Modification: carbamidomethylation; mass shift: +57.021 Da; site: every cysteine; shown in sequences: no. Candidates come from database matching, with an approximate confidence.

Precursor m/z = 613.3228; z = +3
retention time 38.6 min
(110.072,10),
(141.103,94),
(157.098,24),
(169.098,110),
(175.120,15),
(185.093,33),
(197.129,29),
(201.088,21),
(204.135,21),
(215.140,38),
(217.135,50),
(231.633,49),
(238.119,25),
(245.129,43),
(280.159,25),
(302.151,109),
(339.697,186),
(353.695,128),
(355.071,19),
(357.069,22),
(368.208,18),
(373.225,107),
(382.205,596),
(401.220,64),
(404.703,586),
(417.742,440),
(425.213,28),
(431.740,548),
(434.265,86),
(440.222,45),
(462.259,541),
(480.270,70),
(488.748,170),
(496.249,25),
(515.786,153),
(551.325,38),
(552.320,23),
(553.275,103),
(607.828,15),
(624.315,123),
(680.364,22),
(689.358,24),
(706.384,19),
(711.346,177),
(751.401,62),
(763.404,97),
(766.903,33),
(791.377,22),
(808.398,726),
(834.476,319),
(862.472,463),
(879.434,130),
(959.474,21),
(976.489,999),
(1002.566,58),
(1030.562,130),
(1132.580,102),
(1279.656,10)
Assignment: RAPHPFGVPAPSAGAYSR [confident]
Molecular formula: C83H124N26O22; Explained intensity: 87%; Bonds covered: 13 of 17; Protein: Protein c-Fos (FOS, P01100); Protein positions: 91-108; Protein's organism: Homo sapiens; Measured neutral mass: 1836.947 Da
Fragment matches:
y10 976.489
y8 808.398
b7^2 382.205
y8^2 404.703
b8^2 431.740
b4 462.259
b8 862.472
a8 834.476
y7 711.346
y10^2 488.748
b10^2 515.786
b10 1030.562
y9 879.434
b6^2 353.695
y6 624.315
internal AP 169.098
internal PFG 302.151
y5 553.275
y12 1132.580
b7 763.404
internal AP-CO 141.103
a4 434.265
b9^2 480.270
internal PFGV 401.220
a10 1002.566
internal PF-CO 217.135
b4^2 231.633
y9^2 440.222
internal PF 245.129
internal PS 185.093
internal VP 197.129
y3 425.213
b5^2 280.159
y4 496.249
b6-NH3 689.358
internal GV 157.098
y8-NH3 791.377
b6 706.384
b12^2 607.828
y1 175.120
Imm-H 110.072
y13 1279.656

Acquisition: Sample: Homo sapiens. The fragmentation method was HCD.